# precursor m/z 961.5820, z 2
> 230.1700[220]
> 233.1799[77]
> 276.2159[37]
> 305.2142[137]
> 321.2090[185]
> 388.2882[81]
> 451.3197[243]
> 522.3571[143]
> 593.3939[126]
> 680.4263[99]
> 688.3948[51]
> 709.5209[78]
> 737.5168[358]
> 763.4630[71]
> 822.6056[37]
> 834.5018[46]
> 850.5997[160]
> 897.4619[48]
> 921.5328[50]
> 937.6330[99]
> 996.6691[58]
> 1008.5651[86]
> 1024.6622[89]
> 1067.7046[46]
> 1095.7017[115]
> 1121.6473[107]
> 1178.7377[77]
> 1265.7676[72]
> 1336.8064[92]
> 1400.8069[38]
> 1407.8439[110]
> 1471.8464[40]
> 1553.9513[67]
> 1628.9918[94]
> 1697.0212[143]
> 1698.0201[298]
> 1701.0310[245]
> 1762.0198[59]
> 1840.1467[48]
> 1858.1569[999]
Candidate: [TMTpro]-K[TMTpro]LSSAM[Oxidation]SAAK[TMTpro]
Chance of being right: 99%
PTMs: a TMTpro tag on the N-terminus, a TMTpro tag on K1, oxidation on M6 and a TMTpro tag on K10; Mass error: +0.3 ppm; Backbone bonds with an ion: 9 of 9; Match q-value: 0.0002; Observed mass: 1921.149 Da; Residues the ladder does not order: none
Explained peaks:
305.2142 tag ion
451.3197 y1+
522.3571 y2+
593.3939 y3+
680.4263 y4+
709.5209 a1+
737.5168 b1+
763.4630 y5-CH4SO+
822.6056 a2+
834.5018 y6-CH4SO+
850.5997 b2+
921.5328 y7-CH4SO+
937.6330 b3+
996.6691 a4+
1008.5651 y8-CH4SO+
1024.6622 b4+
1067.7046 a5+
1095.7017 b5+
1121.6473 y9-CH4SO+
1178.7377 b6-CH4SO+
1265.7676 b7-CH4SO+
1336.8064 b8-CH4SO+
1400.8069 b8+
1407.8439 b9-CH4SO+
1471.8464 b9+

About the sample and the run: Sample from Mus musculus. Conditions of this sample: strain: C57BL/6J; genotype: wild type; mixed in run: ages 6, 15, 24 and 30 months. The sample was digested using trypsin. Spectra from Orbitrap Fusion Lumos.